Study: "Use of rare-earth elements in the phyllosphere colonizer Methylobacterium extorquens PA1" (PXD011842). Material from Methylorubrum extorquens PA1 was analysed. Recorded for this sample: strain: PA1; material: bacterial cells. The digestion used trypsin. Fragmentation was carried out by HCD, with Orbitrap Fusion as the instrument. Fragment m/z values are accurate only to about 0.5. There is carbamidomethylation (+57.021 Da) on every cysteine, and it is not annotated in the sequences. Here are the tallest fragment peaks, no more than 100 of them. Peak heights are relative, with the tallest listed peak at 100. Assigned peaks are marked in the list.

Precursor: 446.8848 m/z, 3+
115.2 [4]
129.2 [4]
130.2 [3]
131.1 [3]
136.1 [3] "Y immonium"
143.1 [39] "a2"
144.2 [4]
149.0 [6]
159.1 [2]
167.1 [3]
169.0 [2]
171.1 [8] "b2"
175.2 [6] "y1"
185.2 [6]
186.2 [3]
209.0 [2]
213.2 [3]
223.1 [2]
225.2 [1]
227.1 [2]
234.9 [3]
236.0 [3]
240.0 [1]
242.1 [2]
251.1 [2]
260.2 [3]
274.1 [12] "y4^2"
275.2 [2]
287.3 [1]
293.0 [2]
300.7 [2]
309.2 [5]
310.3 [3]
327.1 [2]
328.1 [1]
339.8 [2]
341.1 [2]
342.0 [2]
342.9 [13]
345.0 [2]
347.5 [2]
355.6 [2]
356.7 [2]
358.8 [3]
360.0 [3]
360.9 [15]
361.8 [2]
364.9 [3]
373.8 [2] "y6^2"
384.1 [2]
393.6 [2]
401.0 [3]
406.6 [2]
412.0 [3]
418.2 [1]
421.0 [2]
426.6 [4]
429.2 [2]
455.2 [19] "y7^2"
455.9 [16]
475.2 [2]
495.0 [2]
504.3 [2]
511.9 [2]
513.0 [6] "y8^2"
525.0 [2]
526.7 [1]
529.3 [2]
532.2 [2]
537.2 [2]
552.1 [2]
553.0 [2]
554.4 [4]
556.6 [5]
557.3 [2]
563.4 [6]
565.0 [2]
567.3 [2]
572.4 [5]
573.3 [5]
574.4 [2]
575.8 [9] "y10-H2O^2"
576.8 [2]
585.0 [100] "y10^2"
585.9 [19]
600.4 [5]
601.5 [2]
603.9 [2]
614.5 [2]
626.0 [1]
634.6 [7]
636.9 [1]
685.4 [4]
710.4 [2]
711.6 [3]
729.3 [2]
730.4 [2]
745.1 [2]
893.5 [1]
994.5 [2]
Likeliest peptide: AVGSDYEAQSRR - almost certain, 99%
Formula: C54H87N19O21; Monoisotopic mass: 1337.6324 Da; Matched intensity: 42%; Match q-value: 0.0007; Source protein: Trigger factor (tig, A9W5F4); Residues: 283-294; Residues the ladder does not order: A1-V2, G3-S4, E7-A8, Q9-R11